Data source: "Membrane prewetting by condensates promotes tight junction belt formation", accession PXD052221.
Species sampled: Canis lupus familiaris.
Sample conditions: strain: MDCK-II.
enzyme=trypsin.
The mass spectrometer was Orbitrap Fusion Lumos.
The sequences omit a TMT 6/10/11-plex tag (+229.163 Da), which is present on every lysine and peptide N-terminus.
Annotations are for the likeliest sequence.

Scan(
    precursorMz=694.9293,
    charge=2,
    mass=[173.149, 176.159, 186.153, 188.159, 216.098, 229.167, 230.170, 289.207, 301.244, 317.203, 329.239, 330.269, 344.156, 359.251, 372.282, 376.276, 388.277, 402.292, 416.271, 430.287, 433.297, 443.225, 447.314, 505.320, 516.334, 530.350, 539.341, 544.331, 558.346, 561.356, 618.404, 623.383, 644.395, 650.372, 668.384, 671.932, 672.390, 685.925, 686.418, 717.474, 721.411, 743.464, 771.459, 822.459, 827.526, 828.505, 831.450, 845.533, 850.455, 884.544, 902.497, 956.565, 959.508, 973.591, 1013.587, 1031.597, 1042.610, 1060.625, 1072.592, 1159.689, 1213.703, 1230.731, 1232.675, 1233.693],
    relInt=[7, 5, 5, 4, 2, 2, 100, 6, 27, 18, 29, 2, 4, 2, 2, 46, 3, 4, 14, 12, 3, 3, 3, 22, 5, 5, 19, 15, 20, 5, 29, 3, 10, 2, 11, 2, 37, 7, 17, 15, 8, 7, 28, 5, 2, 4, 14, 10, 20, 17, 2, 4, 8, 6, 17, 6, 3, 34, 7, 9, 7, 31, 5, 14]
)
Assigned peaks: 230.170 [whole tag], 376.276 [y1], 672.390 [b4], 1060.625 [y7], 618.404 [y3], 329.239 [b1], 771.459 [b5], 301.244 [a1], 505.320 [y2], 1013.587 [b7], 686.418 [precursor-NH3(2+)], 884.544 [b6], 544.331 [b3], 717.474 [y4], 416.271 [b2], 845.533 [y5], 644.395 [a4], 685.925 [precursor-H2O(2+)], 743.464 [a5], 973.591 [y6], 516.334 [a3], 344.156 [int(SQQ)], 828.505 [y5-NH3], 956.565 [y6-NH3], 1042.610 [y7-H2O], 443.225 [int(SQQV)], 388.277 [a2], 216.098 [int(SQ)], 827.526 [y5-H2O], 359.251 [y1-NH3]
Candidates, best first:
- VSQQVLEK, 99%
Modified residues: only the fixed ones; Chemical formula: C56[13C]8H111N13[15N]2O18; Calculated mass: 1387.8441 Da; Precursor error: -0.0 ppm; Matched intensity: 65%; Bond coverage: 7 of 7; Observed mass: 1387.844 Da